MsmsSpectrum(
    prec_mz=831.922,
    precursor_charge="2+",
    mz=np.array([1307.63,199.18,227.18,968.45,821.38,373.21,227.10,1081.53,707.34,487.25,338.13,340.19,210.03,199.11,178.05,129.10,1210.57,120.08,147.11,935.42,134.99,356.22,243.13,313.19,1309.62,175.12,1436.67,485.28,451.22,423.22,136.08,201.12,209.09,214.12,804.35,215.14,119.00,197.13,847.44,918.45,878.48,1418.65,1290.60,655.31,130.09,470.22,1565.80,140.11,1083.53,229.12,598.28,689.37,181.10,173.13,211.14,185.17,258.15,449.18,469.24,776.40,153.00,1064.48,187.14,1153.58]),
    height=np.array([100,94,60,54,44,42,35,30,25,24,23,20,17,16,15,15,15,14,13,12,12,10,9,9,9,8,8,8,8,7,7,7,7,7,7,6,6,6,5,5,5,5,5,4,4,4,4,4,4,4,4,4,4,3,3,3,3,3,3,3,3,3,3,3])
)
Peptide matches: {"LIEPELFNGYNPEK": "99%"}
PTMs: none; Molecular formula: C77H115N17O24; Monoisotopic mass: 1661.8301 Da; Backbone bonds with an ion: 10 of 13; Taxon: Saccharomyces cerevisiae; Neutral mass: 1661.829 Da; Stretches of unproven order: G9-Y10, P12-E13
Identified fragments: 120.08 (Imm-F); 129.10 (y1-H2O+); 130.09 (y1-NH3+); 136.08 (Imm-Y); 147.11 (y1+); 199.11 (int. EP-CO); 199.18 (a2+); 209.09 (int. EP-H2O); 215.14 (int. IE-CO); 227.10 (int. EP); 227.18 (b2+); 243.13 (int. IE); 258.15 (y2-H2O+); 340.19 (int. IEP); 356.22 (b3+); 373.21 (y3+); 449.18 (int. NGYN); 469.24 (y4-H2O+); 470.22 (y4-NH3+); 487.25 (y4+); 707.34 (y6+); 804.35 (y7-NH3+); 821.38 (y7+); 968.45 (y8+); 1081.53 (y9+); 1210.57 (y10+); 1290.60 (y11-NH3+); 1307.63 (y11+); 1418.65 (y12-H2O+); 1436.67 (y12+)

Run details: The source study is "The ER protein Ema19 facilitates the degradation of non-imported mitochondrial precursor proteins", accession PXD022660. Organisms in this study: Chlamydomonas reinhardtii and Saccharomyces cerevisiae. The study asks how the ER membrane protein Ema19 affects the fate of mitochondrial precursor proteins that fail to be imported in yeast. Experimental condition: material: cell lysate; medium: full medium with 2% glucose; extract: GFP-Trap co-immunoprecipitation, on-bead tryptic digest. The sample was digested using trypsin. For these measurements the instrument was Q Exactive HF. Fragment peaks have been charge-reduced to 1+ wherever their charge could be determined.